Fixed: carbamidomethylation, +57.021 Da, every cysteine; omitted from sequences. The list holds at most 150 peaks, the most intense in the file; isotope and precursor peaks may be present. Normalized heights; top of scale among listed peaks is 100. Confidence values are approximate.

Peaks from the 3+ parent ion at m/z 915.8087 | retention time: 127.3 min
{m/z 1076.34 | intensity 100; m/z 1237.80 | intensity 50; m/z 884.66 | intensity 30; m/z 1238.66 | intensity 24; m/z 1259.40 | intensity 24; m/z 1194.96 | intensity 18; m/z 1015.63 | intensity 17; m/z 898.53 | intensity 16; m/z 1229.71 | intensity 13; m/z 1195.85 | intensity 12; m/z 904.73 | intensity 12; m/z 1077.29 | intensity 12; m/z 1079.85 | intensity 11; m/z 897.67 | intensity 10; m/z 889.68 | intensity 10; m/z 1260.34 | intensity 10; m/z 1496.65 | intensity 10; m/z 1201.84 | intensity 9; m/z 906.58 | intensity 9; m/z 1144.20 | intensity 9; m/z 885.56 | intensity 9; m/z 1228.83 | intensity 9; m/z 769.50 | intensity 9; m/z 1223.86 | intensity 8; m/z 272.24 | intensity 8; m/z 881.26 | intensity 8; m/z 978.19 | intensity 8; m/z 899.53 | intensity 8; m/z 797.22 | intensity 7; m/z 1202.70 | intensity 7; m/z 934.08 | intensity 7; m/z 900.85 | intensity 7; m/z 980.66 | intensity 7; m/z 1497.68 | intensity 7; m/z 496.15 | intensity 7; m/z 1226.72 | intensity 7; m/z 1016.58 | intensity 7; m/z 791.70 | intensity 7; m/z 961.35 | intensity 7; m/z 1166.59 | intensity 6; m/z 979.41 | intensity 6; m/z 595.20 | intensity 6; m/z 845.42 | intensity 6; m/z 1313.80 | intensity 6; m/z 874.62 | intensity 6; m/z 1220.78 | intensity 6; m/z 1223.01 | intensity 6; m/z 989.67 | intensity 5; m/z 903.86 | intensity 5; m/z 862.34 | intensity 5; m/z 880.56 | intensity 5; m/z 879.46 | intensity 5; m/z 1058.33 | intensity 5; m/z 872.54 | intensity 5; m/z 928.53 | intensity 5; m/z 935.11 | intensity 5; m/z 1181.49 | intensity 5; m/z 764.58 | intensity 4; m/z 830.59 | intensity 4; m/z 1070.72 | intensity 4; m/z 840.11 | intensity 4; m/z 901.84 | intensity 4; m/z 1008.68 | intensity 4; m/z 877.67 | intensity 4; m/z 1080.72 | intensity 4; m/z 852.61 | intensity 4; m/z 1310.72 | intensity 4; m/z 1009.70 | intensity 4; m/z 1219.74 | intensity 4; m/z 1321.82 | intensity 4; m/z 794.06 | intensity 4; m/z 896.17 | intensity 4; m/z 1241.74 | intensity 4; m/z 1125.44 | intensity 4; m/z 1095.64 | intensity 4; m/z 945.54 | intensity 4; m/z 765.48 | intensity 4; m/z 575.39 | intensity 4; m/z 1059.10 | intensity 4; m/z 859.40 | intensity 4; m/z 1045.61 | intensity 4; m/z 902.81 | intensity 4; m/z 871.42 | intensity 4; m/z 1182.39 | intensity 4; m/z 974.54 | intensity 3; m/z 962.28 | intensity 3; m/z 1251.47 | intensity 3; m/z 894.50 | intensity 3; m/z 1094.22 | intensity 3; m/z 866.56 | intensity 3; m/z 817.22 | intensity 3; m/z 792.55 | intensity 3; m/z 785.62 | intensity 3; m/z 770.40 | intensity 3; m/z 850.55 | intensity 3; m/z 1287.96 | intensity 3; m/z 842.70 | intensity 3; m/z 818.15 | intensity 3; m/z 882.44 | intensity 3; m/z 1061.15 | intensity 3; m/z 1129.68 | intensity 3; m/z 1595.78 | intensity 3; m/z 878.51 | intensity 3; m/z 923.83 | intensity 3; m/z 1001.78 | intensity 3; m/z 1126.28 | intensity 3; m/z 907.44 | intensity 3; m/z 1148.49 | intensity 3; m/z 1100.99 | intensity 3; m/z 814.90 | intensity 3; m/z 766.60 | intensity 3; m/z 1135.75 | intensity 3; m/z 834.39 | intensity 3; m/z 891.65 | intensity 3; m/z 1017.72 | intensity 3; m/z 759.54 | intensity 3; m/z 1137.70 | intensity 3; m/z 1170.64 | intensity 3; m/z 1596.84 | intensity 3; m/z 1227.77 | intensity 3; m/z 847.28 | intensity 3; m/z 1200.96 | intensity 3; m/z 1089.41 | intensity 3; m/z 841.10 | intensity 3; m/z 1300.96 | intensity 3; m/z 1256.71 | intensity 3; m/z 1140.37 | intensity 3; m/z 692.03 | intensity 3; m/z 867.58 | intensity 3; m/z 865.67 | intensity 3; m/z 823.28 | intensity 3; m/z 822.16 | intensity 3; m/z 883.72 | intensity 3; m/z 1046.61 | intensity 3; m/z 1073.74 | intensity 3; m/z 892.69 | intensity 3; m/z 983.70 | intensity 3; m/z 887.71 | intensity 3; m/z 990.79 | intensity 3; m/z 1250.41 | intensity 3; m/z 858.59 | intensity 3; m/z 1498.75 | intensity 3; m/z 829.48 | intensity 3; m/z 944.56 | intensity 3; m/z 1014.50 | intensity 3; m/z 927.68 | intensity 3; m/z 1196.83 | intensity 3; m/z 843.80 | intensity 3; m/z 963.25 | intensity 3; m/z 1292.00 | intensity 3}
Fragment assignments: [(272.24, "y2"), (1076.34, "y19++"), (496.15, "b5"), (595.20, "b6"), (1237.80, "b23++"), (1228.83, "b23-H2O++")]
Candidate sequences:
#1 (pyro)-QTPADVPVTPIQVDIKNPEDYVAPR	medium

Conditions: Taxon: Magallana gigas. Recorded for this sample: material: gill mitochondria; extract: phosphoprotein-enriched mitochondrial proteins. Protease for the digest: trypsin. The method of fragmentation was CID. Expect fragment mass errors of up to 0.5 m/z.